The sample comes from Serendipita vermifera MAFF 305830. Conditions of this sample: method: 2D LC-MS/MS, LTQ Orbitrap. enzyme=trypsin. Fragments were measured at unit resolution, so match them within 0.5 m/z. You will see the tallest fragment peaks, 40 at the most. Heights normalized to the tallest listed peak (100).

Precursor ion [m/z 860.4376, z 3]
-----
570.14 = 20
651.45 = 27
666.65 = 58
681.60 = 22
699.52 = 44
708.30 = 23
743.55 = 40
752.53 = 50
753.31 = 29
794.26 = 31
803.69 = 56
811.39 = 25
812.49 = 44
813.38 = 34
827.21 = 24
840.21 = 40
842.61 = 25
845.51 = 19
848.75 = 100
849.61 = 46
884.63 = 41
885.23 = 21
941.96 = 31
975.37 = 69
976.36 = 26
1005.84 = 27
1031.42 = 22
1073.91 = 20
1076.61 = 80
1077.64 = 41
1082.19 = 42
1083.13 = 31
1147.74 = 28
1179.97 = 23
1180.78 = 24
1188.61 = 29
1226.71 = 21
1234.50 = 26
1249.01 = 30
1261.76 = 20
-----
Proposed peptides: {"FIRPPYGSINDATATYIQ[+0.9840]QTHGK": "70%", "FIRPPYGSINDATATYIQQ[+0.9840]THGK": "15%"}
Taxon: Serendipita vermifera
Ions assigned for the first candidate: 699.52 -> y6 | 812.49 -> y7 | 975.37 -> y8 | 1076.61 -> y9 | 1147.74 -> y10 | 1082.19 -> y20^2+ | 666.65 -> b12^2+ | 752.53 -> b14^2+ | 884.63 -> b16^2+ | 1005.84 -> b18^2+ | 1188.61 -> b21^2+ | 1179.97 -> b21-H2O^2+ | 976.36 -> y8 13C | 1077.64 -> y9 13C